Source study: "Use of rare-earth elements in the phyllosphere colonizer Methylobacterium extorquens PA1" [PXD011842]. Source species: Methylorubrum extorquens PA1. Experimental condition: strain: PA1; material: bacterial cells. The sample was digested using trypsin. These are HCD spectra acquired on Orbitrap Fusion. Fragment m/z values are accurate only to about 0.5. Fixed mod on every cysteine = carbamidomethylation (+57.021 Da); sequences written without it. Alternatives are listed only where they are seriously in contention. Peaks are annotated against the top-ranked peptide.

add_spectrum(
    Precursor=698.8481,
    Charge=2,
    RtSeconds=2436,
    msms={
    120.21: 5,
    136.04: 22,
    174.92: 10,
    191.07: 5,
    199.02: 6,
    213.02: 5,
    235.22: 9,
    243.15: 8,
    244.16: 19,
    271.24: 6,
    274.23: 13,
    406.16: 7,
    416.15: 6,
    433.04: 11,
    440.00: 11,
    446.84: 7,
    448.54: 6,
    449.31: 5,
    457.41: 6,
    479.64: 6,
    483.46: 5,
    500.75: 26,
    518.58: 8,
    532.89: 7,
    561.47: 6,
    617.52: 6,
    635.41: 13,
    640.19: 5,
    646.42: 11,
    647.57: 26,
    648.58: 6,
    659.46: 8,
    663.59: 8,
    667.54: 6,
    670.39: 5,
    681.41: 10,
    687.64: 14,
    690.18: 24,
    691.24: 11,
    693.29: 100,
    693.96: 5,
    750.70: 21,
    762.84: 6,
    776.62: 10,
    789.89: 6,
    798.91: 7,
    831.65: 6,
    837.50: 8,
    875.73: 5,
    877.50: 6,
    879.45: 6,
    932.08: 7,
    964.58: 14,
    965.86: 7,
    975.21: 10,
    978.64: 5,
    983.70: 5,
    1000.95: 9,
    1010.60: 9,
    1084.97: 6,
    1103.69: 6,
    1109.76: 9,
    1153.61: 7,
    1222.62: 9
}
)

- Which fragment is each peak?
  - y4, 518.58
- y5, 647.57
- y7, 877.50
- y8, 964.58
- b5, 635.41
- b6, 750.70
- b7, 879.45
- b8, 1010.60
- b9, 1109.76
- b10, 1222.62
- y2-NH3, 271.24
- y9-NH3, 1103.69
- prec-H2O++, 690.18
- y5 13C, 648.58

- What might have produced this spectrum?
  {"YLRSDDEMVLR": 0.99}

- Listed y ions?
  y4, y5, y7 and y8.

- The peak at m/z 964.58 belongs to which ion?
  m/z: 964.58 | Ion: y8 | Description: the last 8 residues (SDDEMVLR), charge 1+

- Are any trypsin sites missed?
  1 found, after R3.